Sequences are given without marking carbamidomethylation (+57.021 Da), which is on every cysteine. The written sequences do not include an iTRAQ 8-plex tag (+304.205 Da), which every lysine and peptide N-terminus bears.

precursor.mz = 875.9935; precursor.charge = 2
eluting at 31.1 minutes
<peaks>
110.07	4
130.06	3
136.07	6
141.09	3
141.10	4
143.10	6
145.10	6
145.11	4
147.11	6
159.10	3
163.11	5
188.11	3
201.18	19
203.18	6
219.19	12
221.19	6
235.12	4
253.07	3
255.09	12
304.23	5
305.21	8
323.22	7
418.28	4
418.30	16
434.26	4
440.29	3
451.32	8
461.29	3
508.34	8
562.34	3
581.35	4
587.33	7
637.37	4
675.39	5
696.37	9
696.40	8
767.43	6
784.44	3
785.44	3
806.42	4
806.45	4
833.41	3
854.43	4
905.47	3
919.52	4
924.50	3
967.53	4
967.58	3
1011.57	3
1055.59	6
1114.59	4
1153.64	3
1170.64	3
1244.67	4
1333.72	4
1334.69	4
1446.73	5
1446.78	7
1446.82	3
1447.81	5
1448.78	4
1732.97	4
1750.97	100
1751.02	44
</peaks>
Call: LYDASLFEGK
Confidence: high
Mods: only the fixed ones
Formula: C67[13C]14H127N17[15N]2O23
Monoisotopic mass: 1749.9763 Da
Matched intensity: 42%
Backbone bonds with an ion: 9 of 9
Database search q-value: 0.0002
Observed mass: 1749.972 Da
Residues the ladder does not order: none
Interpreted peaks: prec at 1750.97 | b1 at 418.30 | b3 at 696.37 | intact tag at 305.21 | y1 at 451.32 | y2 at 508.34 | y7 at 1055.59 | b4 at 767.43 | immonium Y at 136.07 | b7 at 1114.59 | y3 at 637.37 | b6 at 967.53 | y9 at 1333.72 | b2 at 581.35 | b5 at 854.43 | y4 at 784.44 | y8 at 1170.64

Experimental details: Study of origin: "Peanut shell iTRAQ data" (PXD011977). The analysed material came from Arachis hypogaea. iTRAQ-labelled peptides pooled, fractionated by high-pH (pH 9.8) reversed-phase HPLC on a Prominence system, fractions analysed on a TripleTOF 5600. Sample details: run type: fraction series; material: shell; extract: high-pH reversed-phase peptide fraction; itraq channels: mixed treatment conditions. The proteins underwent trypsin digestion. The peptides were measured on TripleTOF 5600.